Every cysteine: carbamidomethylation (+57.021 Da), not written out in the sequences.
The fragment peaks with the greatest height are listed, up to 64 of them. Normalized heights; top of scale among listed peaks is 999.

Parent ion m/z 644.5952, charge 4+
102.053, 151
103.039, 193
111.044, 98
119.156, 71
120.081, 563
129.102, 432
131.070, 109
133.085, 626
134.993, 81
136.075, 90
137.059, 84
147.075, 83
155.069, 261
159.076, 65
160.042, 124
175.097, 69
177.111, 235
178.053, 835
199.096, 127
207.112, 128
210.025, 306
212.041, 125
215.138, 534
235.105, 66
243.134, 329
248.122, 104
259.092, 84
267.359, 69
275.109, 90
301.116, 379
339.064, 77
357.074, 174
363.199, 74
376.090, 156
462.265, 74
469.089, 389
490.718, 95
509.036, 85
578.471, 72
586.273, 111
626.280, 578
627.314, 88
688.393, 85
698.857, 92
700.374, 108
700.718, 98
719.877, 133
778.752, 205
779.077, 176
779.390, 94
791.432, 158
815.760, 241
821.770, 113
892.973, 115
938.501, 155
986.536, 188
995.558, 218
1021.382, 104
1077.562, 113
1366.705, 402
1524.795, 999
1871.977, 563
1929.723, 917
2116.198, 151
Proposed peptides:
1) LESFKVSFLSALEEYTKKLNTQ (0.99)
Modifications: none; Error: -2.5 ppm; Intensity explained: 32%; Bonds covered: 11 of 21; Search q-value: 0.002; Protein match: Apolipoprotein A-I (APOA1, P02647); Residues: 246-267; Taxon: Homo sapiens; Stretches of unproven order: L1-E2, S3-F4, K5-V6, S10-A11, Y15-N20
Annotation: 120.081 immonium F, 136.075 immonium Y, 147.075 y1, 215.138 a2, 243.134 b2, 248.122 y2, 627.314 y10^2+, 700.374 y18^3+, 791.432 b7, 892.973 y15^2+, 938.501 b8, 995.558 y8, 1366.705 y11, 1524.795 y13, 1871.977 y16

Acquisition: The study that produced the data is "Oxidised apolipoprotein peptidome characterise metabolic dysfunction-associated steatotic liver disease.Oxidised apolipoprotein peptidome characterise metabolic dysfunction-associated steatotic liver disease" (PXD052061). The analysed material came from Homo sapiens. Sample conditions: material: serum. These are peptides measured without any protease digest. Data acquired on Q Exactive.